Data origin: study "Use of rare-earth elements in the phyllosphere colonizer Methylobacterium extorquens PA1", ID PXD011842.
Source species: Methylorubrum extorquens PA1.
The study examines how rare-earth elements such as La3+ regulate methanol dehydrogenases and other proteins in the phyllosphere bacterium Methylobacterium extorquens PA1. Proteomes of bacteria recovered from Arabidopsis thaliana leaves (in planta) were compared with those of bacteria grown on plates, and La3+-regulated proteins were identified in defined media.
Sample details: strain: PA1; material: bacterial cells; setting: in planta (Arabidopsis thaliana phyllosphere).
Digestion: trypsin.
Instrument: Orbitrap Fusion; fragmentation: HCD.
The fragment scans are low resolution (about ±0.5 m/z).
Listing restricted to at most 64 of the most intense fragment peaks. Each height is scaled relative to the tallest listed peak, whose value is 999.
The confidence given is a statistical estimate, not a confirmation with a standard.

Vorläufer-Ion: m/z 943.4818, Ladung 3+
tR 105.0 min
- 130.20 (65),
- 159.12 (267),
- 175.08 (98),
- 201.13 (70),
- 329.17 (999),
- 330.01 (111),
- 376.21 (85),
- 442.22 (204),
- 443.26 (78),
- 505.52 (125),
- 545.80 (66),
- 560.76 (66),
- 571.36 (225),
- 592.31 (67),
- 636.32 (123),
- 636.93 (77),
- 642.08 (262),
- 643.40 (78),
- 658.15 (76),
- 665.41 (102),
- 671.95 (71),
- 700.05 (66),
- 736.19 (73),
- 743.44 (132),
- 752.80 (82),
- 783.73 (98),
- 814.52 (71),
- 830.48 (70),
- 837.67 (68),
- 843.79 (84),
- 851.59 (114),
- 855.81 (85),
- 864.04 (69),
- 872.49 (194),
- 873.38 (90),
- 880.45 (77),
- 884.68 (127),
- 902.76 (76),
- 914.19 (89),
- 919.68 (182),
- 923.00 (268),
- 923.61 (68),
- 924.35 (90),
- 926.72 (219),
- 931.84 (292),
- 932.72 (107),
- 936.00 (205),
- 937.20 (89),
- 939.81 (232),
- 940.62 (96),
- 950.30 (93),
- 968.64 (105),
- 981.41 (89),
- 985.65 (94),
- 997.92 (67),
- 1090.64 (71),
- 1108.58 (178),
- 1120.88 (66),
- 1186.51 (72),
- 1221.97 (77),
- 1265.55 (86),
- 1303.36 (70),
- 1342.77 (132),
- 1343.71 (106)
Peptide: HVAPLFAGDTVYAWSEVLETAELPGR
Probability correct: 0.99
PTMs: none
Elemental formula: C130H194N32O39
Calculated monoisotopic mass: 2827.4181 Da
Error: +1.9 ppm
Matched intensity: 42%
Bonds covered: 12 of 25
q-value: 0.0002
Observed mass: 2827.424 Da
Peak assignments: 175.08 y1, 329.17 y3, 442.22 y4, 571.36 y5, 743.44 y7, 872.49 y8, 985.65 y9, 665.41 b6, 505.52 b10^2, 1108.58 b11, 636.32 b12^2, 1342.77 b13, 671.95 b13^2, 1090.64 b11-18, 864.04 b16-18^2, 880.45 a9, 159.12 imm. W, 443.26 y4 iso1, 873.38 y8 iso1, 1343.71 b13 iso1